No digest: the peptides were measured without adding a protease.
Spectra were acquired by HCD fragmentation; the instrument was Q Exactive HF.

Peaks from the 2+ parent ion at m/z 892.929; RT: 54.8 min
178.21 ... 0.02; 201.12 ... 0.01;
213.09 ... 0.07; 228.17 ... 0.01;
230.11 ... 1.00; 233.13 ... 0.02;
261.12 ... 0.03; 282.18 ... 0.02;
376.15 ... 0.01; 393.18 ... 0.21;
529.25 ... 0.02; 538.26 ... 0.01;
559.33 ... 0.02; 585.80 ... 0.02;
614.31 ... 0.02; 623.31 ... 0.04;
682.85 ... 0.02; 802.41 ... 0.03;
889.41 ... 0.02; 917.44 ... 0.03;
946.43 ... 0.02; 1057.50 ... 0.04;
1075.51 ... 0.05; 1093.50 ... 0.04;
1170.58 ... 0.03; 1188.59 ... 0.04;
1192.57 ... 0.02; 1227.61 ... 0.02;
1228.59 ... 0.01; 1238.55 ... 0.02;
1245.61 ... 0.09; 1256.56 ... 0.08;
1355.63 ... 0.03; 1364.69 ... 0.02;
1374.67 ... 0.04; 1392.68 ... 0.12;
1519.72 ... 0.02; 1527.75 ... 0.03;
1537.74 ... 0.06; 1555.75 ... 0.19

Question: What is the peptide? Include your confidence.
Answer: VTVKMGADDGTLGFYPN (secure)

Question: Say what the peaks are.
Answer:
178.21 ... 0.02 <?>; 201.12 ... 0.01 <b2>;
213.09 ... 0.07 <y2-NH3>; 228.17 ... 0.01 <internal VK>;
230.11 ... 1.00 <y2>; 233.13 ... 0.02 <internal YP-CO>;
261.12 ... 0.03 <internal YP>; 282.18 ... 0.02 <b3-H2O>;
376.15 ... 0.01 <y3-NH3>; 393.18 ... 0.21 <y3>;
529.25 ... 0.02 <b11-H2O²⁺>; 538.26 ... 0.01 <b11²⁺>;
559.33 ... 0.02 <b5>; 585.80 ... 0.02 <b12-H2O²⁺>;
614.31 ... 0.02 <b13-H2O²⁺>; 623.31 ... 0.04 <b13²⁺>;
682.85 ... 0.02 <?>; 802.41 ... 0.03 <b8>;
889.41 ... 0.02 <?>; 917.44 ... 0.03 <b9>;
946.43 ... 0.02 <?>; 1057.50 ... 0.04 <b11-H2O>;
1075.51 ... 0.05 <b11>; 1093.50 ... 0.04 <?>;
1170.58 ... 0.03 <b12-H2O>; 1188.59 ... 0.04 <b12>;
1192.57 ... 0.02 <?>; 1227.61 ... 0.02 <b13-H2O>;
1228.59 ... 0.01 <b13-NH3>; 1238.55 ... 0.02 <?>;
1245.61 ... 0.09 <b13>; 1256.56 ... 0.08 <?>;
1355.63 ... 0.03 <?>; 1364.69 ... 0.02 <a14>;
1374.67 ... 0.04 <b14-H2O>; 1392.68 ... 0.12 <b14>;
1519.72 ... 0.02 <?>; 1527.75 ... 0.03 <a15>;
1537.74 ... 0.06 <b15-H2O>; 1555.75 ... 0.19 <b15>